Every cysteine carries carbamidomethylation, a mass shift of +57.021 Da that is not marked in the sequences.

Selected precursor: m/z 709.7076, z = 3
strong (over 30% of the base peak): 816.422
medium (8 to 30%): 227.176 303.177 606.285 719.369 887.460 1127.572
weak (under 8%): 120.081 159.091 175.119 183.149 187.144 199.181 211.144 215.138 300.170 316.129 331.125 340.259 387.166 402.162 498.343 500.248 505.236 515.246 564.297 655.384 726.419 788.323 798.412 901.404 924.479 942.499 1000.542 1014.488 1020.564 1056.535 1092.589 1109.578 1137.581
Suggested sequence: LLLWEASENALAPLTSDQR
Chance of being right: 99%
Runners-up: none in contention
Modified residues: none | Error: +0.1 ppm | Backbone bonds with an ion: 14 of 18 | Protein match: Conserved oligomeric Golgi complex subunit 3 (LOC113496363, A0A7E5VSN1) | Neutral mass: 2126.101 Da | Order taken from the database: W4-E5, S7-E8, S16-D17
Explained peaks: 816.422: y7, 887.460: y8, 1127.572: b10, 303.177: y2, 606.285: y5, 227.176: b2, 719.369: y6, 1056.535: b9, 798.412: y7-H2O, 183.149: internal PL-CO, 1000.542: y9, 199.181: a2, 505.236: y4, 924.479: b8-H2O, 726.419: b6, 211.144: internal PL, 942.499: b8, 215.138: internal LT, 187.144: internal LT-CO, 655.384: b5, 340.259: b3, 300.170: internal LW, 402.162: internal ASEN, 159.091: imm W, 175.119: y1, 331.125: internal SEN, 500.248: internal LWEA, 316.129: internal WE, 387.166: internal WEA

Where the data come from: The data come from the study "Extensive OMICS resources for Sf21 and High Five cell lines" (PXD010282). The study covers Spodoptera frugiperda and Trichoplusia ni. Recorded for this sample: strain: High Five; material: cells; extract: tryptic peptides, high pH reversed-phase prefractionated; method: MaxQuant Andromeda peak list, HCD FTMS. Digestion: trypsin. Note that fragments of known charge are reported as if singly charged.